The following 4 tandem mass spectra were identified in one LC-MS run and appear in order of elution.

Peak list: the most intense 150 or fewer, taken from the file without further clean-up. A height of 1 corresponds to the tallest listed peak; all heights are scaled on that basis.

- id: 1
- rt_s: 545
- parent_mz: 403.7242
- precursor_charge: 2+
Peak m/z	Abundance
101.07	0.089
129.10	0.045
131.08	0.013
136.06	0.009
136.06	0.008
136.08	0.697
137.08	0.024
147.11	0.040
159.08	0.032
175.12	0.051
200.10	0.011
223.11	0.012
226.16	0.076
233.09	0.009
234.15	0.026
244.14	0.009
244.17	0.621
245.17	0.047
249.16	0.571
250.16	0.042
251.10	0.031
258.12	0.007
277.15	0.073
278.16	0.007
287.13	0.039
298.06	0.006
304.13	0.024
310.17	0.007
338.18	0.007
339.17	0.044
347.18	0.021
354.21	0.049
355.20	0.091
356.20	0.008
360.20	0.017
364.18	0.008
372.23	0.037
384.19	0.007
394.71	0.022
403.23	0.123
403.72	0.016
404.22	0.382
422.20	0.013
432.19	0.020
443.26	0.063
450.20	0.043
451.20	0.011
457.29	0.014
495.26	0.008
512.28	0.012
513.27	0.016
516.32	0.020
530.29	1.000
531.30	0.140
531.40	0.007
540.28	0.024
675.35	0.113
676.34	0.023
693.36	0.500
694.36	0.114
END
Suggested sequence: LYSAQPK [0.99]
Explained peaks:
| m/z | ion |
|---|---|
| 147.11 | y1 |
| 244.17 | y2 |
| 372.23 | y3 |
| 443.26 | y4 |
| 530.29 | y5 |
| 693.36 | y6 |
| 347.18 | y6^2 |
| 277.15 | b2 |
| 364.18 | b3 |
| 129.10 | y1-H2O |
| 226.16 | y2-H2O |
| 354.21 | y3-H2O |
| 355.20 | y3-NH3 |
| 512.28 | y5-H2O |
| 513.27 | y5-NH3 |
| 675.35 | y6-H2O |
| 338.18 | y6-H2O^2 |
| 249.16 | a2 |
| 131.08 | SA-CO internal |
| 159.08 | SA internal |
| 200.10 | AQ internal |
| 223.11 | YS-CO internal |
| 251.10 | YS internal |
| 287.13 | SAQ internal |
| 384.19 | SAQP internal |
| 450.20 | YSAQ internal |
| 101.07 | imm(Q) |
| 136.08 | imm(Y) |
| 137.08 | imm(Y) iso1 |
| 245.17 | y2 iso1 |
| 250.16 | a2 iso1 |
| 278.16 | b2 iso1 |
| 356.20 | y3-NH3 iso1 |
| 451.20 | YSAQ internal iso1 |
| 531.30 | y5 iso1 |
| 694.36 | y6 iso1 |

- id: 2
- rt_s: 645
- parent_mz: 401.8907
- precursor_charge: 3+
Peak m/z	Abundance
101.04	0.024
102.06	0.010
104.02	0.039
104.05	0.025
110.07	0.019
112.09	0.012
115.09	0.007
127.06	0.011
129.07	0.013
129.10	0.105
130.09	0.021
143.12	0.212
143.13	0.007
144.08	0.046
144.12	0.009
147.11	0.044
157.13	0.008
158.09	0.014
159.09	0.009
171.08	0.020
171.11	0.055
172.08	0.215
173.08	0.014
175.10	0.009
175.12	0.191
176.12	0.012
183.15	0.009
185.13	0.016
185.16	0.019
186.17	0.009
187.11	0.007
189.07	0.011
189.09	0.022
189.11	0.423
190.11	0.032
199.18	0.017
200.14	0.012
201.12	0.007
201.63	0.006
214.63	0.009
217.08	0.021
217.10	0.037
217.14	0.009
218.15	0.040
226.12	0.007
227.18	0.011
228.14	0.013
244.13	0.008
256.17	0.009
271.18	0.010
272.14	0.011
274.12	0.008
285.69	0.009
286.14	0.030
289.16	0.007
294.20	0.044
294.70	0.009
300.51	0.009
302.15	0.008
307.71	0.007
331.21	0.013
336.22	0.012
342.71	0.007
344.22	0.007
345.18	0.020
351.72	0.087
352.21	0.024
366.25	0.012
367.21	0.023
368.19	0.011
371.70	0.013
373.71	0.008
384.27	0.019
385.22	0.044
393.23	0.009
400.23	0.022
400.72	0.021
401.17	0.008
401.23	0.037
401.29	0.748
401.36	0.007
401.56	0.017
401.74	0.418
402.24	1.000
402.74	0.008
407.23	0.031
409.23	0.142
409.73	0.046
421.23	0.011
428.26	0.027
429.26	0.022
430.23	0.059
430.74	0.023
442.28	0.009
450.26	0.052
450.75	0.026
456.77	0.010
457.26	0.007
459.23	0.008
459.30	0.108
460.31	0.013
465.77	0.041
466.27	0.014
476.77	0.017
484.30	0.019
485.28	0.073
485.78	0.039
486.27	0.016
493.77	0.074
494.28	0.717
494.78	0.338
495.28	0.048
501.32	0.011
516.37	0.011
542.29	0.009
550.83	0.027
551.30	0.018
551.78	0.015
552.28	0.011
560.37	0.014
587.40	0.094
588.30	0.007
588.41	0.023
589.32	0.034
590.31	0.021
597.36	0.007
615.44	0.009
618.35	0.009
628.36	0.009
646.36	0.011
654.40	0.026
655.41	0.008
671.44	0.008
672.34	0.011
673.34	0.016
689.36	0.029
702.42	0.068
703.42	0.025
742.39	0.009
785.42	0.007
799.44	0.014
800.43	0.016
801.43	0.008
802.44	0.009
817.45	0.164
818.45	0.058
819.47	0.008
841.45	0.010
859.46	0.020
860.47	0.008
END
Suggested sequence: CIGIDDKGRVK [0.99]
Explained peaks:
| m/z | ion |
|---|---|
| 147.11 | y1 |
| 459.30 | y4 |
| 587.40 | y5 |
| 294.20 | y5^2 |
| 702.42 | y6 |
| 351.72 | y6^2 |
| 817.45 | y7 |
| 409.23 | y7^2 |
| 465.77 | y8^2 |
| 494.28 | y9^2 |
| 550.83 | y10^2 |
| 274.12 | b3 |
| 129.10 | y1-H2O |
| 130.09 | y1-NH3 |
| 384.27 | y3-H2O |
| 442.28 | y4-NH3 |
| 285.69 | y5-NH3^2 |
| 342.71 | y6-H2O^2 |
| 799.44 | y7-H2O |
| 400.23 | y7-H2O^2 |
| 456.77 | y8-H2O^2 |
| 457.26 | y8-NH3^2 |
| 485.28 | y9-H2O^2 |
| 189.11 | a2 |
| 143.12 | IG-CO internal |
| 171.11 | IG internal |
| 244.13 | DK internal |
| 286.14 | GID internal |
| 112.09 | imm(R-NH3) |
| 144.12 | IG-CO internal iso1 |
| 190.11 | a2 iso1 |
| 294.70 | y5^2 iso1 |
| 352.21 | y6^2 iso1 |
| 409.73 | y7^2 iso1 |
| 460.31 | y4 iso1 |
| 466.27 | y8^2 iso1 |
| 485.78 | y9-H2O^2 iso1 |
| 494.78 | y9^2 iso1 |
| 495.28 | y9^2 iso2 |
| 588.41 | y5 iso1 |
| 818.45 | y7 iso1 |

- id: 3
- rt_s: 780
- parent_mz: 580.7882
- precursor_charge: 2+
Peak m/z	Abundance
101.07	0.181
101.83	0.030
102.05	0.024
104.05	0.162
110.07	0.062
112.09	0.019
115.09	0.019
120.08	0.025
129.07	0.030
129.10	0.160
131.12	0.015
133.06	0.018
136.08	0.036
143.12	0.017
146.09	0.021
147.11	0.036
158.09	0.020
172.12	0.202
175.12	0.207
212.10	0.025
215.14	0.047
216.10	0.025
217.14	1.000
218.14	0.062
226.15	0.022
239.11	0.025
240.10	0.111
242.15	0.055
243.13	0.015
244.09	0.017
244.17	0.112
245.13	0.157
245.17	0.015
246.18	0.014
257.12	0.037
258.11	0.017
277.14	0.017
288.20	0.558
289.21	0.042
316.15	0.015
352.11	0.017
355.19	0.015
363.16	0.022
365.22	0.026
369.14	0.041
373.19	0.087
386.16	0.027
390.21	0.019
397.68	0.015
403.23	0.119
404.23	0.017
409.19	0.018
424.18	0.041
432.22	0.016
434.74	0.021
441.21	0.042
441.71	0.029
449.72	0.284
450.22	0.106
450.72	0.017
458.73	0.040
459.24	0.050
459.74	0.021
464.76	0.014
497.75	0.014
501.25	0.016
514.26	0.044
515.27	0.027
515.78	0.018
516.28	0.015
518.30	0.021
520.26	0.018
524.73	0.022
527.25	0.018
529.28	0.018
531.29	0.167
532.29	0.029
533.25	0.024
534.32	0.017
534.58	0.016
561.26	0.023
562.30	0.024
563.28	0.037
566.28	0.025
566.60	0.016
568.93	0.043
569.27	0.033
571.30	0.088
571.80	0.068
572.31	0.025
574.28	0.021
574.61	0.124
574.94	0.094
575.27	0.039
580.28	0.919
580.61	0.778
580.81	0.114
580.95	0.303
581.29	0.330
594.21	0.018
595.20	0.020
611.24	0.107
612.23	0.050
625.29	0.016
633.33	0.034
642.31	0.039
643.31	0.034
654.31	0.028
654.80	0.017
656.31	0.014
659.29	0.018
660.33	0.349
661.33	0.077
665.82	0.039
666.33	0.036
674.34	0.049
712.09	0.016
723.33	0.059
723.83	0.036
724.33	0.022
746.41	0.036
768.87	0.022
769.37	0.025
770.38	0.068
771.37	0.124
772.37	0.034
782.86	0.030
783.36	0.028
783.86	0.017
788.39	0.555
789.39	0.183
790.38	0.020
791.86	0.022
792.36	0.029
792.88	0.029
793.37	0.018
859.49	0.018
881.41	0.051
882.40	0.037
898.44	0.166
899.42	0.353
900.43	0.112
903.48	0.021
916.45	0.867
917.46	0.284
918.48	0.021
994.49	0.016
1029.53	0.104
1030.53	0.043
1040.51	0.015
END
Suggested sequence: MIQQEQDIR [0.99]
Explained peaks:
| m/z | ion |
|---|---|
| 175.12 | y1 |
| 288.20 | y2 |
| 403.23 | y3 |
| 531.29 | y4 |
| 660.33 | y5 |
| 788.39 | y6 |
| 916.45 | y7 |
| 458.73 | y7^2 |
| 1029.53 | y8 |
| 515.27 | y8^2 |
| 245.13 | b2 |
| 373.19 | b3 |
| 501.25 | b4 |
| 158.09 | y1-NH3 |
| 514.26 | y4-NH3 |
| 643.31 | y5-NH3 |
| 770.38 | y6-H2O |
| 771.37 | y6-NH3 |
| 898.44 | y7-H2O |
| 899.42 | y7-NH3 |
| 449.72 | y7-H2O^2 |
| 217.14 | a2 |
| 216.10 | QD-CO internal |
| 240.10 | QE-H2O internal |
| 242.15 | IQ internal |
| 244.09 | QD internal |
| 257.12 | QQ internal |
| 258.11 | QE internal |
| 101.07 | imm(Q) |
| 102.05 | imm(E) |
| 104.05 | imm(M) |
| 112.09 | imm(R-NH3) |
| 218.14 | a2 iso1 |
| 289.21 | y2 iso1 |
| 450.22 | y7-H2O^2 iso1 |
| 450.72 | y7-H2O^2 iso2 |
| 515.78 | y8^2 iso1 |
| 516.28 | y8^2 iso2 |
| 661.33 | y5 iso1 |
| 772.37 | y6-NH3 iso1 |
| 789.39 | y6 iso1 |
| 900.43 | y7-NH3 iso1 |
| 917.46 | y7 iso1 |
| 1030.53 | y8 iso1 |

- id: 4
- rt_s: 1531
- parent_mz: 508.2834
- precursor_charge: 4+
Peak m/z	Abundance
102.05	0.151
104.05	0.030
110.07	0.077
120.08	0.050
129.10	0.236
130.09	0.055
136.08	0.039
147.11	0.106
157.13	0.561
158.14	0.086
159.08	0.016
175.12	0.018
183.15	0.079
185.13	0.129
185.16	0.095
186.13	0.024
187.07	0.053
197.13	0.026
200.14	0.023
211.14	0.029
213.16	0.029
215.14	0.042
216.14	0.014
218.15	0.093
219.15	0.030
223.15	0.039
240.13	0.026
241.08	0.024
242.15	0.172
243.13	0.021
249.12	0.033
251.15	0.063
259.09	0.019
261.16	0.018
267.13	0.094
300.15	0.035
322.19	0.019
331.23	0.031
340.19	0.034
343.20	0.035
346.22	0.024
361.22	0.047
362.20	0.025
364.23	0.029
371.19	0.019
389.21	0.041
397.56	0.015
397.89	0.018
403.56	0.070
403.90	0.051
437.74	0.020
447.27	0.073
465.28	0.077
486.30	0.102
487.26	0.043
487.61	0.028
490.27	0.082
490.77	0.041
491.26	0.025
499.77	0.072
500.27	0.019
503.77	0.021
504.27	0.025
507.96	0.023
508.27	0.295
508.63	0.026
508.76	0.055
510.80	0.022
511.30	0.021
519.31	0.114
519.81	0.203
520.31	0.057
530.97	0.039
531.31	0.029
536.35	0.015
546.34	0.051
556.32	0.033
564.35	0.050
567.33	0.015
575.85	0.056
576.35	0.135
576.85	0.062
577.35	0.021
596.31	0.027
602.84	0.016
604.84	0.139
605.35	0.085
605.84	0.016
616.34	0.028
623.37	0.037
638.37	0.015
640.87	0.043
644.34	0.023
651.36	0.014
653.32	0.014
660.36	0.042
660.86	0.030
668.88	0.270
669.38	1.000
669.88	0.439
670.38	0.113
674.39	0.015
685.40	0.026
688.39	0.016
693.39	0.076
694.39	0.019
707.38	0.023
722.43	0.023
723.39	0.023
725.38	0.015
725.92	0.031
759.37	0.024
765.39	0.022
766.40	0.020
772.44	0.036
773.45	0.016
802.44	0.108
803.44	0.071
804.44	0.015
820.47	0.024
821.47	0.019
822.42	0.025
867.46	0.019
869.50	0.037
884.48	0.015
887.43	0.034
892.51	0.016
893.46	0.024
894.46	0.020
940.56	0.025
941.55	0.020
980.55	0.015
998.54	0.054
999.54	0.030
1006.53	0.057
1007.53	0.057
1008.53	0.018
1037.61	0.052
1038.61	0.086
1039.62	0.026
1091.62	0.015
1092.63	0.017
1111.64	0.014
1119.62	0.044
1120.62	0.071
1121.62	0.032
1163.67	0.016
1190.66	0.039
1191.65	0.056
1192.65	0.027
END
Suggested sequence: HIITVEEPIEFVHPNKK [0.99]
Explained peaks:
| m/z | ion |
|---|---|
| 147.11 | y1 |
| 486.30 | y4 |
| 623.37 | y5 |
| 722.43 | y6 |
| 869.50 | y7 |
| 998.54 | y8 |
| 499.77 | y8^2 |
| 556.32 | y9^2 |
| 604.84 | y10^2 |
| 403.56 | y10^3 |
| 251.15 | b2 |
| 364.23 | b3 |
| 465.28 | b4 |
| 564.35 | b5 |
| 693.39 | b6 |
| 129.10 | y1-H2O |
| 130.09 | y1-NH3 |
| 490.77 | y8-H2O^2 |
| 491.26 | y8-NH3^2 |
| 1190.66 | y10-H2O |
| 1191.65 | y10-NH3 |
| 660.36 | y11-H2O^2 |
| 346.22 | b3-H2O |
| 447.27 | b4-H2O |
| 546.34 | b5-H2O |
| 223.15 | a2 |
| 536.35 | a5 |
| 340.19 | EPI internal |
| 102.05 | imm(E) |
| 110.07 | imm(H) |
| 120.08 | imm(F) |
| 403.90 | y10^3 iso1 |
| 500.27 | y8^2 iso1 |
| 605.35 | y10^2 iso1 |
| 660.86 | y11-H2O^2 iso1 |
| 694.39 | b6 iso1 |
| 999.54 | y8 iso1 |
| 1192.65 | y10-NH3 iso1 |
Probably mixed in: AIGELPPRDQLLAK (3+), giving b2 185.13, y2 218.15, b3 242.15, y3 331.23, b4 371.19, y8 940.56, y9 1037.61

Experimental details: The sample was sourced from Akkermansia muciniphila ATCC BAA-835. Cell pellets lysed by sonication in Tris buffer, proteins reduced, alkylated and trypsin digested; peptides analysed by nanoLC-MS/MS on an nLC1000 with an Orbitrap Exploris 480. Sample details: strain: MucT (ATCC BAA-835); material: cells; medium: basal medium; treatment: vehicle control; time: 12 h. Digestion: trypsin. The spectra come from Orbitrap Exploris 480, and fragmentation was by HCD.